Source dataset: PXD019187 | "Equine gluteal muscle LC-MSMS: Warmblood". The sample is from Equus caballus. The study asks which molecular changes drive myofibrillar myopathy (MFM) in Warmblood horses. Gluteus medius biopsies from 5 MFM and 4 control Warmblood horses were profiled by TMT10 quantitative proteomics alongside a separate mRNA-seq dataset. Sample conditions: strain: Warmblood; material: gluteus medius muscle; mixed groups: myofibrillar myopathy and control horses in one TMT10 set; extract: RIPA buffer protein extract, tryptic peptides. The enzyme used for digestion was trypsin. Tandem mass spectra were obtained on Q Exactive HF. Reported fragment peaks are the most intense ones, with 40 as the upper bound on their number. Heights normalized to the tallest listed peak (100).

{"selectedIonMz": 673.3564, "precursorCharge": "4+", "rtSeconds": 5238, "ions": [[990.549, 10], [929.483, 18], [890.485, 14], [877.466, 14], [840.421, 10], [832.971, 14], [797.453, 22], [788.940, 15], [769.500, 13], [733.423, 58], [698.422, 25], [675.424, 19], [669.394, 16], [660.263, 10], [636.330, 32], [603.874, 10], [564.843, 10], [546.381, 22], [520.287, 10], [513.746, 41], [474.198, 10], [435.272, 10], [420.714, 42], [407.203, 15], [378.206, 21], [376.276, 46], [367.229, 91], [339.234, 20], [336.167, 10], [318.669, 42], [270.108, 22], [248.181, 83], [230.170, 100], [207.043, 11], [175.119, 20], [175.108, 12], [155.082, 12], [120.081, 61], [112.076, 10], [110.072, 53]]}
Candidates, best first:
  (tmt)-HPGDFGADAQGAMTK(tmt)ALELFR (99%)
Monoisotopic mass: 2689.4052 Da
Precursor mass error: -3.2 ppm
Backbone bonds with an ion: 11 of 20
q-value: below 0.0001
Taxon: Equus caballus
Matched peaks: 110.072: immonium H, 120.081: immonium F, 155.082: internal PG, 175.119: y1, 230.170: intact tag, 270.108: internal PGD, 318.669: b4 2+, 339.234: a1, 367.229: b1, 420.714: b6 2+, 435.272: y3, 474.198: internal PGDFG, 513.746: b8 2+, 603.874: y8 2+, 636.330: b4, 669.394: y9 2+, 733.423: y11 2+, 788.940: y12-NH3 2+, 797.453: y12 2+, 832.971: y13 2+, 840.421: b6, 890.485: y14 2+